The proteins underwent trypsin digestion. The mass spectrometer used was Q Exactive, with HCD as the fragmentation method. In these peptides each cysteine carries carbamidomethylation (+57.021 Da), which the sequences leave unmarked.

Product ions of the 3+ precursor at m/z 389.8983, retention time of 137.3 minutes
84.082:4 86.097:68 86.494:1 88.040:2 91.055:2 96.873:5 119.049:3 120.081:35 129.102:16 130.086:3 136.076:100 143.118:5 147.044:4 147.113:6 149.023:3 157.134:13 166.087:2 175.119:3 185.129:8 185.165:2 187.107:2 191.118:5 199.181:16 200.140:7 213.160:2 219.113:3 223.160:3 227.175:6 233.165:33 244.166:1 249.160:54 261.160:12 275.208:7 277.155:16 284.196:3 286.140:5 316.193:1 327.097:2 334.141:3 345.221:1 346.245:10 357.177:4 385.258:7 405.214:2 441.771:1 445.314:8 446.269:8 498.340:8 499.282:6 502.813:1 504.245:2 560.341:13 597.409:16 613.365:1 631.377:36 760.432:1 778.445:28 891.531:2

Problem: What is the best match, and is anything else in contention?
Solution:
- YLLFADVAKK, 0.99

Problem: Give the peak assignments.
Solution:
* 136.076 = imm(Y)
* 86.097 = imm(L/I)
* 249.160 = a2
* 631.377 = y6
* 120.081 = imm(F)
* 233.165 = LF-CO internal
* 778.445 = y7
* 129.102 = y1-H2O
* 199.181 = LL-CO internal
* 277.155 = b2
* 560.341 = y5
* 261.160 = LF internal
* 346.245 = y3
* 446.269 = y8 2+
* 445.314 = y4
* 200.140 = AK internal
* 275.208 = y2
* 147.113 = y1
* 227.175 = LL internal
* 191.118 = FA-CO internal
* 286.140 = ADV internal
* 84.082 = imm(K-NH3)
* 357.177 = ADVA internal
* 223.160 = y4 2+
* 130.086 = y1-NH3
* 219.113 = FA internal
* 334.141 = FAD internal
* 88.040 = imm(D)
* 891.531 = y8
* 760.432 = y7-H2O
* 502.813 = y9 2+
* 613.365 = y6-H2O
* 316.193 = y6 2+